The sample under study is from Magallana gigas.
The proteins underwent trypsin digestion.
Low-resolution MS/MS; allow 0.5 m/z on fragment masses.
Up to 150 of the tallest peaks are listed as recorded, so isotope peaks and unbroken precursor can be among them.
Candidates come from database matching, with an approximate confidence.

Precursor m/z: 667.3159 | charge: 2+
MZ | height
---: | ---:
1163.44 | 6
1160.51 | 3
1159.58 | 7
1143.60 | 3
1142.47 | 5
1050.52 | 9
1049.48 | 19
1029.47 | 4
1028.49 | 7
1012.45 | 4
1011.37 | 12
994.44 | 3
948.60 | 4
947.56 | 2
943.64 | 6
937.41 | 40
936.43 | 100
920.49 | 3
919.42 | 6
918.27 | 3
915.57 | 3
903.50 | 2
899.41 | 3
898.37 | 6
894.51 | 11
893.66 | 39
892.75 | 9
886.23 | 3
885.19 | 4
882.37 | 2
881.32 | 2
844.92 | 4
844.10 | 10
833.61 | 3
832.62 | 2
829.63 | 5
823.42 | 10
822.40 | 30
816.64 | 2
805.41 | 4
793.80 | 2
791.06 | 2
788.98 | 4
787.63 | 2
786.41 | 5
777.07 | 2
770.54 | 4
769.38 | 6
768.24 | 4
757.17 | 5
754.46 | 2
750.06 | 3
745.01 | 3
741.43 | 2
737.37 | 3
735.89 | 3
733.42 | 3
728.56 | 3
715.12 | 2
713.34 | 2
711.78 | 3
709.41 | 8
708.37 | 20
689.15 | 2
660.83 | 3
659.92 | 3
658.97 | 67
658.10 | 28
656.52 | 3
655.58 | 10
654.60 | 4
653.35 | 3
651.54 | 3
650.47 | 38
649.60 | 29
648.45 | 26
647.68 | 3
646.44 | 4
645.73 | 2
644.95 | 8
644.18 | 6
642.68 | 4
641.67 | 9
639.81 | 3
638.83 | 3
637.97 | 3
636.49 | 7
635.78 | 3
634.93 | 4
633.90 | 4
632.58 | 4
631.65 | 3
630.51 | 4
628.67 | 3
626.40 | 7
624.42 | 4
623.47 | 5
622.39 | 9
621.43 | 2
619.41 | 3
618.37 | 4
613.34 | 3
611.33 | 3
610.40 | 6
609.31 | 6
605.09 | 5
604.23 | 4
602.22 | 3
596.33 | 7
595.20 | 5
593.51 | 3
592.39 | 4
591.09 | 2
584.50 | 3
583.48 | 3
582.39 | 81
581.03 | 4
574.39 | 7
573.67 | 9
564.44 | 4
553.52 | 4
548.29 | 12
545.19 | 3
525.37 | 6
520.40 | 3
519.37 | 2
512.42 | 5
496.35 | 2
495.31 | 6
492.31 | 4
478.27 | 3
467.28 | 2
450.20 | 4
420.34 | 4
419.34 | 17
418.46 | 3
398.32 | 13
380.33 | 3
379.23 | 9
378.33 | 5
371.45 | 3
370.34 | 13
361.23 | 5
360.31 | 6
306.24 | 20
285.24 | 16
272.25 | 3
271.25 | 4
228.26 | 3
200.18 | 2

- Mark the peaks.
  285.24 b3, 306.24 y2, 370.34 a4, 398.32 b4, 419.34 y3, 420.34 y3 iso1, 495.31 b5-NH3, 496.35 b5-NH3 iso1, 512.42 b5, 548.29 y4, 582.39 y9(2+), 609.31 b6-NH3, 626.40 b6, 708.37 y5, 709.41 y5 iso1, 769.38 b7-NH3, 786.41 b7, 805.41 y6-NH3, 822.40 y6, 823.42 y6 iso1, 936.43 y7, 937.41 y7 iso1, 1028.49 b9, 1029.47 b9 iso1, 1049.48 y8, 1050.52 y8 iso1, 1159.58 b10, 1160.51 b10 iso1

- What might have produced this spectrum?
  - GLNINNC[Carbamidomethyl]EIMR: 90%

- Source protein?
  Coronin (CGI_10025126, K1QRW4), residues 328 to 338; the same sequence is also encoded elsewhere (other genes: 2).

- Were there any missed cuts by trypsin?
  No.